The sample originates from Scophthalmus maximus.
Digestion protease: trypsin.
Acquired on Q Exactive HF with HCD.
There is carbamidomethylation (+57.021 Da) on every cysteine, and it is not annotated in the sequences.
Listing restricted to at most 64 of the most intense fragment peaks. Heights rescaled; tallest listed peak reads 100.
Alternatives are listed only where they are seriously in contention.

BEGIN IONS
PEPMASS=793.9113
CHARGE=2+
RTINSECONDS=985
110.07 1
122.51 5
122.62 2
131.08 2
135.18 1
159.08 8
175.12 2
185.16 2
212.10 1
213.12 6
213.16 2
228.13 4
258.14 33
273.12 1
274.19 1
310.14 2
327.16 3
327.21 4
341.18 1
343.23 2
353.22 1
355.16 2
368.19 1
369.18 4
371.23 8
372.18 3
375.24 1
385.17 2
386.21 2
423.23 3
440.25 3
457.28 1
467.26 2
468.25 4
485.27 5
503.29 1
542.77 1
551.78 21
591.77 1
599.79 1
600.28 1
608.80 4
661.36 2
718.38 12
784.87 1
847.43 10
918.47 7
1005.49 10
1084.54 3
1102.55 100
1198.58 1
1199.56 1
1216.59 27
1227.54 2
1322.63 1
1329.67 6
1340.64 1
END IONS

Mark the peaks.
  1102.55 y11+
  258.14 b3+
  1216.59 y12+
  551.78 y11++
  718.38 y7+
  847.43 y8+
  1005.49 y10+
  371.23 b4+
  159.08 b2+
  918.47 y9+
  1329.67 y13+
  485.27 b5+
  608.80 y12++
  228.13 internal LN
  468.25 b5-NH3+
  343.23 a4+
  175.12 y1+
  661.36 y6+
  467.26 b5-H2O+
  213.16 internal VL
  385.17 internal PSAE
  131.08 a2+
  185.16 internal VL-CO
  457.28 a5+
  600.28 y12-NH3++
  375.24 y3+
  1199.56 y12-NH3+
  542.77 y11-H2O++
  353.22 b4-H2O+
  212.10 internal NP
  599.79 y12-H2O++
  503.29 y4+
  274.19 y2+
  1198.58 y12-H2O+

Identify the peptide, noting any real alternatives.
SAVLNPSAEGGTQTVR, probability 0.99

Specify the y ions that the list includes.
y1, y2, y3, y4, y6, y7, y8, y9, y10, y11, y12 and y13.

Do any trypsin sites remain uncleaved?
No missed sites.